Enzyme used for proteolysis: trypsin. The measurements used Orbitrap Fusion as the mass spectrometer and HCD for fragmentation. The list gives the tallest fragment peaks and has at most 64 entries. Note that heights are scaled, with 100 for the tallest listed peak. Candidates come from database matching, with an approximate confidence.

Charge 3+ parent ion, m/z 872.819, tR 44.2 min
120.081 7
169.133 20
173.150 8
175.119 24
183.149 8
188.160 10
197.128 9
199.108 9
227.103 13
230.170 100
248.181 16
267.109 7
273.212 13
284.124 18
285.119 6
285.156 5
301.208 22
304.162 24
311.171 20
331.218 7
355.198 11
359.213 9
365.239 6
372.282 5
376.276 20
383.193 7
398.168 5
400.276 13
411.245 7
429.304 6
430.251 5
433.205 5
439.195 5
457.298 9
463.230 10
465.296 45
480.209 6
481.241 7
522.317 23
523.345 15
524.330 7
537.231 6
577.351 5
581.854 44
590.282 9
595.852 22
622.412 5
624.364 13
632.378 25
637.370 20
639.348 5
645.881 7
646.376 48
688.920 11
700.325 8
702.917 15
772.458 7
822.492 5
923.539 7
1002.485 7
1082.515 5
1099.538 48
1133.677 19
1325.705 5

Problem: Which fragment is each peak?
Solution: y1 (175.119), y2 (304.162), y3 (433.205), y9 (1002.485), y10 (1099.538), y12 (1325.705), b1 (301.208), b2 (400.276), b3 (457.298), b5++ (465.296), b6++ (522.317), b7++ (595.852), b8++ (646.376), b9++ (702.917), y6-NH3 (700.325), y10-NH3 (1082.515), b8-H2O++ (637.370), a1 (273.212), a2 (372.282), a3 (429.304), internal PE-CO (199.108), internal PE (227.103), internal PEG (284.124), internal NGI (285.156), internal PEGV (383.193), imm(F) (120.081), whole tag (230.170)

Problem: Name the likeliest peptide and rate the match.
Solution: [+229.1629]-AVGK[+229.1629]DNFTLIPEGVNGIEER
Estimated confidence: confident